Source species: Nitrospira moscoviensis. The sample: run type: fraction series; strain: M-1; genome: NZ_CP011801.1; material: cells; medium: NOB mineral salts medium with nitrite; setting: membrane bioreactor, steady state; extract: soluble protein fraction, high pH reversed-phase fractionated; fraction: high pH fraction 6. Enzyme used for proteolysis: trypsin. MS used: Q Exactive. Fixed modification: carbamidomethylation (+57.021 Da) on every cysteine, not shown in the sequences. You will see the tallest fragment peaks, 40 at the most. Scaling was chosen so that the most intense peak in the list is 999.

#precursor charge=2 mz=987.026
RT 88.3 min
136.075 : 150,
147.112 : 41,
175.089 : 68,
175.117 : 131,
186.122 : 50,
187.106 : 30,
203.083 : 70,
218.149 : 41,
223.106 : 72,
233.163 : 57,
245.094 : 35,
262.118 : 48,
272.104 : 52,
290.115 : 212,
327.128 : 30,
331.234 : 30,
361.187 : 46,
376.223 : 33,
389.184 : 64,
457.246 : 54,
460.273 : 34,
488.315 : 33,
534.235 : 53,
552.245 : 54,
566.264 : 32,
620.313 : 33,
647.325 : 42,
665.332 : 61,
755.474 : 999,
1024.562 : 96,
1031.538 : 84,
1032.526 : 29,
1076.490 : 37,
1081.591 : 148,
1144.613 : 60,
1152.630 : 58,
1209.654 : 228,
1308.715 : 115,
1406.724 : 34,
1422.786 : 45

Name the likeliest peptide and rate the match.
TGMVYLVGAGPGDPGLLTVR
Reliability: 99%

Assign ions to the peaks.
  175.117 y(1)
  488.315 y(4)
  755.474 y(7)
  1024.562 y(10)
  1081.591 y(11)
  1152.630 y(12)
  1209.654 y(13)
  1308.715 y(14)
  290.115 b(3)
  389.184 b(4)
  552.245 b(5)
  665.332 b(6)
  272.104 b(3)-H2O
  534.235 b(5)-H2O
  647.325 b(6)-H2O
  262.118 a(3)
  361.187 a(4)
  327.128 GPGD internal
  376.223 VYL internal
  136.075 Imm-Y

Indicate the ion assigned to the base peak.
The peak at m/z 755.474 is assigned to y(7), which represents the last 7 residues (PGLLTVR), charge 1+.

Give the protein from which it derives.
uroporphyrinogen-III C-methyltransferase (cobA, A0A0K2GAM7), residues 9 to 28.

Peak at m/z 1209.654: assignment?
m/z 1209.654 is y(13): the last 13 residues (GAGPGDPGLLTVR), charge 1+.

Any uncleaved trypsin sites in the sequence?
The peptide contains none.